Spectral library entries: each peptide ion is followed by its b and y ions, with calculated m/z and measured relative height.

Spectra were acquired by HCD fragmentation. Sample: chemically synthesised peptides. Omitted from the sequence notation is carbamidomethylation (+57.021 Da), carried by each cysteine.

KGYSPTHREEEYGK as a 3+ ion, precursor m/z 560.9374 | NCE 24
147.11 (38) (y_1+)
186.12 (19) (b_2+)
204.13 (38) (y_2+)
367.20 (77) (y_3+)
593.29 (38) (b_10++)
623.30 (77) (y_10++)
657.81 (154) (b_11++)
666.81 (96) (y_11++)
739.34 (77) (b_12++)
748.34 (115) (y_12++)
767.85 (154) (b_13++)
776.85 (999) (y_13++)

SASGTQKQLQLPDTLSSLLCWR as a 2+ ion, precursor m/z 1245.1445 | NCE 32
175.12 (63) (y_1+)
246.11 (32) (b_3+)
361.20 (32) (y_2+)
404.18 (16) (b_5+)
521.23 (111) (y_3+)
532.24 (63) (b_6+)
634.31 (95) (y_4+)
660.33 (79) (b_7+)
747.40 (63) (y_5+)
788.39 (254) (b_8+)
834.43 (63) (y_6+)
901.47 (190) (b_9+)
921.46 (111) (y_7+)
979.53 (79) (y_16++)
1029.53 (143) (b_10+)
1034.55 (63) (y_8+)
1122.59 (32) (y_19++)
1135.59 (238) (y_9+)
1142.62 (254) (b_11+)
1158.09 (16) (b_21++)
1166.11 (32) (y_20++)
1250.62 (16) (y_10+)
1347.67 (999) (y_11+)
1354.70 (32) (b_13+)
1460.76 (333) (y_12+)
1588.82 (206) (y_13+)
1701.90 (190) (y_14+)
1829.96 (95) (y_15+)
1958.05 (32) (y_16+)

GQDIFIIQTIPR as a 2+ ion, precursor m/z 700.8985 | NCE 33
175.12 (60) (y_1+)
186.09 (300) (b_2+)
272.17 (360) (y_2+)
301.11 (729) (b_3+)
385.26 (90) (y_3+)
414.20 (100) (b_4+)
486.30 (150) (y_4+)
561.27 (60) (b_5+)
614.36 (310) (y_5+)
674.35 (60) (b_6+)
727.45 (589) (y_6+)
787.43 (10) (b_7+)
840.53 (519) (y_7+)
987.60 (999) (y_8+)
1100.68 (150) (y_9+)
1215.71 (300) (y_10+)

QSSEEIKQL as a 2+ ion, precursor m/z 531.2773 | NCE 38
132.10 (456) (y_1+)
216.10 (261) (b_2+)
260.16 (608) (y_2+)
388.26 (999) (y_3+)
501.34 (174) (y_4+)
561.22 (152) (b_5+)
630.38 (65) (y_5+)
674.30 (87) (b_6+)
802.39 (174) (b_7+)

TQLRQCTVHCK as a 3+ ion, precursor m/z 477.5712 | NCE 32
147.11 (40) (y_1+)
222.60 (40) (y_3++)
230.11 (240) (b_2+)
307.14 (390) (y_2+)
314.18 (10) (b_5++)
343.20 (20) (b_3+)
444.20 (260) (y_3+)
543.27 (90) (y_4+)
544.76 (160) (y_8++)
562.79 (70) (b_9++)
601.30 (999) (y_9++)
627.36 (30) (b_5+)
644.32 (70) (y_5+)
665.33 (270) (y_10++)
787.39 (20) (b_6+)
804.35 (20) (y_6+)
888.44 (20) (b_7+)
987.50 (40) (b_8+)

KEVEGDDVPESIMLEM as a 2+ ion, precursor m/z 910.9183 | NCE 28
150.06 (70) (y_1+)
258.14 (20) (b_2+)
279.10 (200) (y_2+)
357.21 (60) (b_3+)
392.18 (160) (y_3+)
486.26 (60) (b_4+)
523.23 (120) (y_4+)
543.28 (10) (b_5+)
549.75 (50) (b_10++)
593.27 (250) (b_11++)
636.31 (50) (y_5+)
649.81 (260) (b_12++)
658.30 (60) (b_6+)
715.33 (240) (b_13++)
723.34 (20) (y_6+)
771.87 (90) (b_14++)
836.39 (70) (b_15++)
872.40 (999) (b_8+)
949.44 (340) (y_8+)
969.45 (20) (b_9+)
1048.51 (20) (y_9+)
1098.49 (100) (b_10+)
1185.53 (180) (b_11+)
1298.61 (340) (b_12+)
1429.65 (190) (b_13+)
1542.74 (50) (b_14+)

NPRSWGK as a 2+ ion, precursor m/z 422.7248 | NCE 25
147.11 (420) (y_1+)
204.13 (380) (y_2+)
212.10 (20) (b_2+)
317.18 (50) (y_5++)
365.70 (999) (y_6++)
368.20 (70) (b_3+)
390.21 (60) (y_3+)
455.24 (110) (b_4+)
477.25 (90) (y_4+)
633.35 (100) (y_5+)
641.32 (450) (b_5+)
698.34 (689) (b_6+)
730.40 (230) (y_6+)

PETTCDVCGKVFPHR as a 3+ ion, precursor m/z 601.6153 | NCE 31
175.12 (546) (y_1+)
227.10 (687) (b_2+)
328.15 (140) (b_3+)
409.23 (734) (y_3+)
500.76 (125) (y_8++)
550.30 (375) (y_9++)
556.30 (656) (y_4+)
655.37 (453) (y_5+)
687.82 (390) (y_11++)
704.26 (109) (b_6+)
738.35 (390) (y_12++)
788.87 (999) (y_13++)
840.48 (390) (y_7+)
853.39 (546) (y_14++)
1000.51 (500) (y_8+)